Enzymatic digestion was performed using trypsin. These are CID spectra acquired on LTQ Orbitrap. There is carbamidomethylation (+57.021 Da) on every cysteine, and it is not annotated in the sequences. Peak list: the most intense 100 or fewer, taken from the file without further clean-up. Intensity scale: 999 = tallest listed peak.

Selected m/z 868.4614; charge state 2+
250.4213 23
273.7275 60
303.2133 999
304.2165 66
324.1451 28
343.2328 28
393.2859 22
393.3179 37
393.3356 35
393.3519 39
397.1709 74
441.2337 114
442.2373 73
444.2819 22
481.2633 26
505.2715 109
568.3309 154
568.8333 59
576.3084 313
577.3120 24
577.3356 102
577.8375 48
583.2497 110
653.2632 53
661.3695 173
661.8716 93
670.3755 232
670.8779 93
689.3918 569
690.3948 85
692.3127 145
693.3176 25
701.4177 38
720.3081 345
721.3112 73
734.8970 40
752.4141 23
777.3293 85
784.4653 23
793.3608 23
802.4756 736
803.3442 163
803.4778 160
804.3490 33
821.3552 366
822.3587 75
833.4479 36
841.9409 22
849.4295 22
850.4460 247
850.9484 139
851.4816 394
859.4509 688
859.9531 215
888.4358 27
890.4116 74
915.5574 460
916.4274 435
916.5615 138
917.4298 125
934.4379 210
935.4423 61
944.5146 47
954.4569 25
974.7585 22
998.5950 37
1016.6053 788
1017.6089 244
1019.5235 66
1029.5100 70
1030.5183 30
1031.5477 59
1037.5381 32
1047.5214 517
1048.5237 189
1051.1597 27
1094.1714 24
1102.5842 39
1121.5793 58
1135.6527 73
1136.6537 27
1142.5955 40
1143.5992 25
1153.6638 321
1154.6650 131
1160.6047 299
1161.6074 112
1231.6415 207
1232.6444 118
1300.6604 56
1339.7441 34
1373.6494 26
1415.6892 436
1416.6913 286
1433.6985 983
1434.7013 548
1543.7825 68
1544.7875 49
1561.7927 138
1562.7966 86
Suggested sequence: RLYEEWGIALSDKR, 0.60
Precursor neutral mass: 1734.908 Da
Peak annotations: [(303.2133, "y2+"), (505.2715, "y4+"), (689.3918, "y6+"), (802.4756, "y7+"), (934.4379, "b7+"), (1047.5214, "b8+"), (1231.6415, "b10+"), (1433.6985, "b12+"), (1561.7927, "b13+"), (784.4653, "y7-H2O+"), (916.4274, "b7-H2O+"), (1029.5100, "b8-H2O+"), (1300.6604, "b11-H2O+"), (1415.6892, "b12-H2O+"), (1543.7825, "b13-H2O+"), (1019.5235, "a8+"), (859.4509, "p-H2O++"), (304.2165, "y2+ isotope"), (690.3948, "y6+ isotope"), (803.4778, "y7+ isotope"), (859.9531, "p-H2O++ isotope"), (917.4298, "b7-H2O+ isotope"), (935.4423, "b7+ isotope"), (1030.5183, "b8-H2O+ isotope"), (1048.5237, "b8+ isotope"), (1232.6444, "b10+ isotope"), (1416.6913, "b12-H2O+ isotope"), (1434.7013, "b12+ isotope"), (1544.7875, "b13-H2O+ isotope"), (1562.7966, "b13+ isotope")]